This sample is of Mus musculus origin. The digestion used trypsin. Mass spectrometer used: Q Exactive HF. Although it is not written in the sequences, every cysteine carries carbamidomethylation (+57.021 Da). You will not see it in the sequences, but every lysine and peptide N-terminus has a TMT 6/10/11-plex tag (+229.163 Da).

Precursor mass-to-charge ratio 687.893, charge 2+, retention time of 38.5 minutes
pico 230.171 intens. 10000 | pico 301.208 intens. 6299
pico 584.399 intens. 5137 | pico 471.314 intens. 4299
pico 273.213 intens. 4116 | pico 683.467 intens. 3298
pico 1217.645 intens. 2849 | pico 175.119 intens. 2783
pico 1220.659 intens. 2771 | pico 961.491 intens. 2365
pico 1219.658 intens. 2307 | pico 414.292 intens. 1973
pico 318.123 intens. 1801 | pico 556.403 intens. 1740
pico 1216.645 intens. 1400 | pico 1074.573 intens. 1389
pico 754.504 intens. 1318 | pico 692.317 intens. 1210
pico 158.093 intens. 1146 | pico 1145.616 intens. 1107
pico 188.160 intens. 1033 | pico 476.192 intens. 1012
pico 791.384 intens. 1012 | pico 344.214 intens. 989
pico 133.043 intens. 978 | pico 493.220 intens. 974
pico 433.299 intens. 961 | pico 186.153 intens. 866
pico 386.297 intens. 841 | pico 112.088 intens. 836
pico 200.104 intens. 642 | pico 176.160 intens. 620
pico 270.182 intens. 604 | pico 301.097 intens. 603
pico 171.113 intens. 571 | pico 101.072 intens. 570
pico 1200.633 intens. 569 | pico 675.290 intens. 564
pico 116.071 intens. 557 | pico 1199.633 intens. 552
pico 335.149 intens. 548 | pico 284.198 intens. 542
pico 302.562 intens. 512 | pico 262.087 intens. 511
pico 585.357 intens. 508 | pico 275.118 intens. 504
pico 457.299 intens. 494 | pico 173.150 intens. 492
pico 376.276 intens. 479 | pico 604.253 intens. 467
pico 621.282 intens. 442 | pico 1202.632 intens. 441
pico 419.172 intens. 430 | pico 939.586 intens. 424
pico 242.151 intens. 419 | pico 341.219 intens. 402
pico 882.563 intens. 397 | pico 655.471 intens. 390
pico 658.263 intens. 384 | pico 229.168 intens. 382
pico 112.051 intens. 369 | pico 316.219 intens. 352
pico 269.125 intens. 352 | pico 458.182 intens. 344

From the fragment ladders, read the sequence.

Taking the precursor at m/z 687.893 with its charge of 2+, we get a neutral mass of 1373.771 Da.

y series, read from the C-terminus, beginning at water plus a proton (19.018):
y1 175.119: +156.101 = R
y2 335.149: +160.030 = C(+57.02)
y4 493.220: +158.071 = a gap that may be A + S, or G + T (this step gives no order)
y5 621.282: +128.062 = Q
y6 692.317: +71.035 = A
y7 791.384: +99.067 = V
y9 961.491: +170.107 = a gap that may be A + V, or G + L/I (this step gives no order)
y10 1074.573: +113.082 = L/I
The last y ion falls 300.21 short of MH+, which corresponds to A with the terminal +229.16

The b series is read from the N-terminus and starts from a proton (1.007):
b1 301.208: +300.201 = A with the terminal +229.16
b2 414.292: +113.084 = L/I
b3 471.314: +57.022 = G
b4 584.399: +113.085 = L/I
b5 683.467: +99.068 = V
b6 754.504: +71.037 = A
b7 882.563: +128.059 = Q
b8 939.586: +57.023 = G
Whole peptide (MH+, less water) minus the last b ion: 417.18 = unidentified residues

Between the cleavages of b 939.586 and y 335.149, by the precursor mass: 101.05 = T

Calculated mass 1373.765 Da; matched peptide AIGIVAQGTCR. The masses do not tell L from I, so that choice is not read from the ladders.

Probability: 99%
Ion assignments: {"y1": 175.119, "y2": 335.149, "y4": 493.220, "y5": 621.282, "y6": 692.317, "y7": 791.384, "y9": 961.491, "y10": 1074.573, "b1": 301.208, "b2": 414.292, "b3": 471.314, "b4": 584.399, "b5": 683.467, "b6": 754.504, "b7": 882.563, "b8": 939.586, "y1-NH3": 158.093, "y2-NH3": 318.123, "y3-NH3": 419.172, "y4-NH3": 476.192, "y5-NH3": 604.253, "y6-NH3": 675.290, "a1": 273.213, "a2": 386.297, "a4": 556.403, "a5": 655.471, "int IG": 171.113, "int AQ": 200.104, "int TC": 262.087, "int GIV": 270.182, "int IGI": 284.198, "int GIVA": 341.219, "imm Q": 101.072, "imm R-NH3": 112.088, "imm C(cam)": 133.043, "tag ion": 230.171}